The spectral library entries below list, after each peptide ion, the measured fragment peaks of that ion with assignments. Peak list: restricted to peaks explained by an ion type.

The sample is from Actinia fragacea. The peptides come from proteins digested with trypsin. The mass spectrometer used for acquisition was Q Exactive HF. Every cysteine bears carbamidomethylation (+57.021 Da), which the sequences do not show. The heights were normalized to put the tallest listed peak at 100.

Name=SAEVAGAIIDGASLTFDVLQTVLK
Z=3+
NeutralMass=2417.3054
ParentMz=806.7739
mass      I(rel)    Ion
120.080   23        imm. F
131.081   38        a2
147.112   30        y1
159.076   71        b2
229.117   20        int. EV
242.148   17        int. LQ
260.196   42        y2
288.117   95        b3
313.185   17        int. AGAI
359.264   21        y3
387.186   39        b4
430.226   20        a5
440.213   14        b5-H2O
458.220   22        b5
460.311   28        y4
586.278   53        b7
588.368   32        y5
699.364   22        b8
701.453   38        y6
800.517   25        y7
915.550   81        y8
1062.613  100       y9
1163.670  77        y10
1363.767  27        y12
1606.850  25        y15
END
Match confidence: very strong